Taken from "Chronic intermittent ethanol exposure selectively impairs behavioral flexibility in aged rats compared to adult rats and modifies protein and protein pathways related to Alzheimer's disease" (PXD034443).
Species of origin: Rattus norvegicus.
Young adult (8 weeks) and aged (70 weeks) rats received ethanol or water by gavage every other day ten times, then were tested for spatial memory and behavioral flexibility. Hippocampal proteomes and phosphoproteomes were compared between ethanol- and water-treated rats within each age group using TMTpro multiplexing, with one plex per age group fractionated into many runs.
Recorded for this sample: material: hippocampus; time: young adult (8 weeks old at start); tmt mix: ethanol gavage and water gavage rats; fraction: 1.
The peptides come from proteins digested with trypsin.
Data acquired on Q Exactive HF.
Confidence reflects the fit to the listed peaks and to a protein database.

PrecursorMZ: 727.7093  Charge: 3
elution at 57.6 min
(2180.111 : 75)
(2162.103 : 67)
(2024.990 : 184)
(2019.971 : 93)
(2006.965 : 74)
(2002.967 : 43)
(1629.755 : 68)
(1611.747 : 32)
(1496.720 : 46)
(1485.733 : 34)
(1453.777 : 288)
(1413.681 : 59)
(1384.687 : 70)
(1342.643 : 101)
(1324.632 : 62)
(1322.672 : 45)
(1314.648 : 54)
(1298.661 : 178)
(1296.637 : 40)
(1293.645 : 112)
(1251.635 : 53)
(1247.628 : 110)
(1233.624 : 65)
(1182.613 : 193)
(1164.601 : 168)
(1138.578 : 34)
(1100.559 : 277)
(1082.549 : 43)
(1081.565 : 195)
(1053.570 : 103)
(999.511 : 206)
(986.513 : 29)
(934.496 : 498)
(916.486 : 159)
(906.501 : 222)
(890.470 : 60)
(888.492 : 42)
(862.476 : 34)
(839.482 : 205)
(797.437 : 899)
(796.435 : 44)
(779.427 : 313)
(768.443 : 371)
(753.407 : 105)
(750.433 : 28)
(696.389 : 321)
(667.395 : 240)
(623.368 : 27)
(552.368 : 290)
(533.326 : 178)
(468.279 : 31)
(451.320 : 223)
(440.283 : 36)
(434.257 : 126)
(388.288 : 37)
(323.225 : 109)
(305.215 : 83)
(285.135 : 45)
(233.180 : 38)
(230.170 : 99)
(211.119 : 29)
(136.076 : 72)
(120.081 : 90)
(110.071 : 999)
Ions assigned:
110.07  immonium H
120.08  immonium F
136.08  immonium Y
285.14  int HF
305.22  whole tag
434.26  b(1)
451.32  y(1)
533.33  b(2)
552.37  y(2)
667.40  y(3)
696.39  b(3)
750.43  y(4)-H2O
768.44  y(4)
779.43  b(4)-H2O
797.44  b(4)
839.48  y(5)
906.50  a(5)
916.49  b(5)-H2O
934.50  b(5)
999.51  y(6)
1053.57  a(6)
1081.57  b(6)
1082.55  y(7)-H2O
1100.56  y(7)
1164.60  b(7)-H2O
1182.61  b(7)
1247.63  y(8)
1314.65  a(8)
1324.63  b(8)-H2O
1342.64  b(8)
1384.69  y(9)
1413.68  b(9)
1485.73  y(10)
1496.72  b(10)-H2O
1611.75  b(11)-H2O
1629.76  b(11)
Suggested sequence: [+304.2071]-EVYTHFTC[+57.0215]ATDTK[+304.2071] (0.99)
Mods: a TMTpro tag on the N-terminus, carbamidomethylation on C8 and a TMTpro tag on K13
Formula: C84[13C]14H151N19[15N]4O30S
Monoisotopic mass: 2180.1069 Da
Cleavages seen: 12 of 12
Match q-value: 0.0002
Source protein: Guanine nucleotide-binding protein G(i) subunit alpha-3 (Gnai3, P08753)
Protein positions: 318-330
Precursor neutral mass: 2180.106 Da